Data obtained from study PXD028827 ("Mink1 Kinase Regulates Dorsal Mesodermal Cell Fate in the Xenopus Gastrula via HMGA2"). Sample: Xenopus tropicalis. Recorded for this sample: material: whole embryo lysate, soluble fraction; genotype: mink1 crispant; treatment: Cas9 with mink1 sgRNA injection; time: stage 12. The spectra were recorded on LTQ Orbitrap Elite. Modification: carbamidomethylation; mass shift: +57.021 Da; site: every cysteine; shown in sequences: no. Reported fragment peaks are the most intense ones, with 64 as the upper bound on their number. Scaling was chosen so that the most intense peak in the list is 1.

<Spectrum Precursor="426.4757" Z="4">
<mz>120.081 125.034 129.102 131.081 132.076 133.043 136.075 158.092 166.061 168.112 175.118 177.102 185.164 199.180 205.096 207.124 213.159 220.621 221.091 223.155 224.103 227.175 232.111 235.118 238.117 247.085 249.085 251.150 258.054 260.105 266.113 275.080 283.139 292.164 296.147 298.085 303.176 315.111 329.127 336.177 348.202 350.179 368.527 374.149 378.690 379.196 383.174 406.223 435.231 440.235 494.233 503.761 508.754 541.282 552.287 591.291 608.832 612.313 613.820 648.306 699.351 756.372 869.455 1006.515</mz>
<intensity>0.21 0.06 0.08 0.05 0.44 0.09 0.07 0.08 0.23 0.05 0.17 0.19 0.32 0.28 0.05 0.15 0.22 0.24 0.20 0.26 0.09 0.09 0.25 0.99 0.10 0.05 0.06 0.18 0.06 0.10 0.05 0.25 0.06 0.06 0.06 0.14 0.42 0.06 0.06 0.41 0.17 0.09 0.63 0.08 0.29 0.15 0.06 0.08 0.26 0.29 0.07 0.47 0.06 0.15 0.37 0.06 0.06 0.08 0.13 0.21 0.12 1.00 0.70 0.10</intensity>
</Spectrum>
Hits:
- NCVILPHIGSATHGAR - very strong, 99%
Modified residues: only the fixed ones
Explained intensity: 77%
Neutral mass: 1701.874 Da
Residues the ladder does not order: N1-C2, G14-A15
Interpreted peaks: 133.043 imm(C(cam)), 158.092 y1-NH3, 175.118 y1, 185.164 internal VI-CO, 199.180 internal IL-CO, 207.124 internal PH-CO, 213.159 internal VI, 220.621 y4++, 223.155 internal HI-CO, 227.175 internal IL, 232.111 internal CV-CO, 235.118 internal PH, 247.085 a2, 251.150 internal HI, 258.054 b2-NH3, 260.105 internal CV, 275.080 b2, 303.176 y3, 336.177 y10+++, 348.202 internal LPH, 350.179 y7++, 368.527 y11+++, 374.149 b3, 378.690 y8++, 379.196 y8++ M+1, 406.223 y12+++, 435.231 y9++, 440.235 y4, 503.761 y10++, 541.282 y5, 552.287 y11++, 608.832 y12++, 612.313 y6, 699.351 y7, 756.372 y8, 869.455 y9, 1006.515 y10